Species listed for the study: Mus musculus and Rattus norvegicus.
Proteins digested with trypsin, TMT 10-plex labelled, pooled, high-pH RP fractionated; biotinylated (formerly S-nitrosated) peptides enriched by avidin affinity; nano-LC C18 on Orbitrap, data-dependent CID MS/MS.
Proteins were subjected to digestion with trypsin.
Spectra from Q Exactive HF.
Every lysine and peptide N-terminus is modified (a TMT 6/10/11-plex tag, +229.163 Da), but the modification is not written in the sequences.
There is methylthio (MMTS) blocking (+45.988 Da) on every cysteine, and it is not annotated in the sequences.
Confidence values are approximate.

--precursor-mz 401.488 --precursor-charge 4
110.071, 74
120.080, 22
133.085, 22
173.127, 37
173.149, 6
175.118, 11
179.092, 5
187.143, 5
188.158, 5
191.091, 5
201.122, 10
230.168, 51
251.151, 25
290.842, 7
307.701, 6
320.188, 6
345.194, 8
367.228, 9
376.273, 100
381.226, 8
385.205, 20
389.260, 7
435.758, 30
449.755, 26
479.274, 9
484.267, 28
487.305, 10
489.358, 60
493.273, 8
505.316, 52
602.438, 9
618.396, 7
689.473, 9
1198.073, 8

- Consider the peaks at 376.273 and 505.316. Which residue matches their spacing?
  The separation is 129.043, consistent with glutamate (E) at residue mass 129.043.

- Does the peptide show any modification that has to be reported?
  No modification to report.

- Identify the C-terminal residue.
  Lysine, symbol K.

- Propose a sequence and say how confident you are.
  DRLFHSLEK
Confidence: 0.99

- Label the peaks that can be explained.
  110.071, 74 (Imm-H)
120.080, 22 (Imm-F)
133.085, 22 (unknown)
173.127, 37 (internal SL-CO)
173.149, 6 (unknown)
175.118, 11 (unknown)
179.092, 5 (unknown)
187.143, 5 (unknown)
188.158, 5 (unknown)
191.091, 5 (unknown)
201.122, 10 (internal SL)
230.168, 51 (whole tag)
251.151, 25 (b2²⁺)
290.842, 7 (unknown)
307.701, 6 (unknown)
320.188, 6 (unknown)
345.194, 8 (b1)
367.228, 9 (unknown)
376.273, 100 (y1)
381.226, 8 (b4²⁺)
385.205, 20 (unknown)
389.260, 7 (unknown)
435.758, 30 (unknown)
449.755, 26 (b5²⁺)
479.274, 9 (unknown)
484.267, 28 (b2-NH3)
487.305, 10 (y2-H2O)
489.358, 60 (unknown)
493.273, 8 (b6²⁺)
505.316, 52 (y2)
602.438, 9 (unknown)
618.396, 7 (y3)
689.473, 9 (unknown)
1198.073, 8 (unknown)

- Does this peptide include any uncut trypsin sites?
  Cleavage did not occur after R2; the total is 1.

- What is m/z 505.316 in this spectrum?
  The signal at m/z 505.316 corresponds to y2, namely the last 2 residues (EK), charge 1+.

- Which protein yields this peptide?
  Protein Hook homolog 3 (Hook3, Q8BUK6, Mus musculus), residues 641 to 649; it is shared, with other genes numbering 2.